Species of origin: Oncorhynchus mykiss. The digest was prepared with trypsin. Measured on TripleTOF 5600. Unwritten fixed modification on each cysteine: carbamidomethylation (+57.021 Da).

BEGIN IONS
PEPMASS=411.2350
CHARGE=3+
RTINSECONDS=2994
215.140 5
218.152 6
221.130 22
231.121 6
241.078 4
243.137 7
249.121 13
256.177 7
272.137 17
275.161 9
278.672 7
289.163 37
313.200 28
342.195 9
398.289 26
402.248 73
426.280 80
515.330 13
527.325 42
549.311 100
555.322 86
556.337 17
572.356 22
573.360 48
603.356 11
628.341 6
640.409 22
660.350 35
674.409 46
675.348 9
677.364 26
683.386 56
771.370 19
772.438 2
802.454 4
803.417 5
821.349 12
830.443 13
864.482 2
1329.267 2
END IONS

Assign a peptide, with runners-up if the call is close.
  RVGLEQFINR [0.99]

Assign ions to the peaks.
289.16 [y2 +NR]; 402.25 [y3 +I]; 549.31 [y4 +F]; 275.16 [y4++]; 677.36 [y5 +Q]; 256.18 [b2 +RV]; 313.20 [b3 +G]; 426.28 [b4 +L]; 555.32 [b5 +E]; 683.39 [b6 +Q]; 342.20 [b6++]; 830.44 [b7 +F]; 272.14 [y2-NH3]; 660.35 [y5-NH3]; 398.29 [a4]; 802.45 [a7]

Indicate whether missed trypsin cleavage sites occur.
1 missed, following R1.

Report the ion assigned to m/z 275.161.
The peak at m/z 275.161 belongs to y4++, i.e. the last 4 residues (FINR), charge 2+.